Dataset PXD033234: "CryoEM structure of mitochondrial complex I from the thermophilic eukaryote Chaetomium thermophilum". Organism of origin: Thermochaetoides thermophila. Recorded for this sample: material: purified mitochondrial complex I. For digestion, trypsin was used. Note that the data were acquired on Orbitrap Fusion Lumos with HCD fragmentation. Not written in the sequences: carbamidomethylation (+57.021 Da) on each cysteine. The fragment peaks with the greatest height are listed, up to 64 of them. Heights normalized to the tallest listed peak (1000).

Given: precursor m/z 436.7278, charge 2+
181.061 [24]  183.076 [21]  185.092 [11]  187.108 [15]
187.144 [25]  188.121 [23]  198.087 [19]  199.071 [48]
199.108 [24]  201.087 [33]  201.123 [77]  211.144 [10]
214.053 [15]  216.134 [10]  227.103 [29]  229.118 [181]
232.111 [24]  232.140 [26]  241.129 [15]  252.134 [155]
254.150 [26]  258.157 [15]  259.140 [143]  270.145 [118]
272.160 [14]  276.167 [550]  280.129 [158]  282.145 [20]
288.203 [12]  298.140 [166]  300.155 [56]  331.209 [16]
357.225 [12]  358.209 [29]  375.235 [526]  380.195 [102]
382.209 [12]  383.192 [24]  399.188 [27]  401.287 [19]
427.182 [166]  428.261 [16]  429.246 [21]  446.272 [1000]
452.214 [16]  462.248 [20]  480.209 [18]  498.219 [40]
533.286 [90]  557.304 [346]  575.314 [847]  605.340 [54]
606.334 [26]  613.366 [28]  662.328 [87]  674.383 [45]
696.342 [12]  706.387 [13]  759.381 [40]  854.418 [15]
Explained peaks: 446.272 y_4, 575.314 y_5, 276.167 y_2, 375.235 y_3, 557.304 y_5-H2O, 229.118 internal-VE, 298.140 b_3, 427.182 b_4, 280.129 b_3-H2O, 259.140 y_2-NH3, 270.145 a_3, 201.123 internal-VT, 300.155 internal-VEA, 199.071 b_2, 674.383 y_6, 498.219 b_5, 201.087 internal-EA, 358.209 y_3-NH3, 399.188 a_4, 254.150 internal-AVT-H2O, 181.061 b_2-H2O, 429.246 y_4-NH3, 183.076 internal-EA-H2O, 282.145 internal-VEA-H2O, 480.209 b_5-H2O, 428.261 y_4-H2O, 258.157 y_2-H2O, 187.108 internal-SV, 272.160 internal-AVT, 357.225 y_3-H2O
Peptide call: (-17.03)-QSVEAVTR
Posterior probability: 99%
Lower-ranked matches: none
Elemental formula: C36H61N11O14 | Error: +1.3 ppm | Bond coverage: 5 of 7 | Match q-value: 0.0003 | From protein: NADH-ubiquinone oxidoreductase-like protein (CTHT_0029890, G0S8H4) | Organism: Chaetomium thermophilum | Neutral mass: 871.441 Da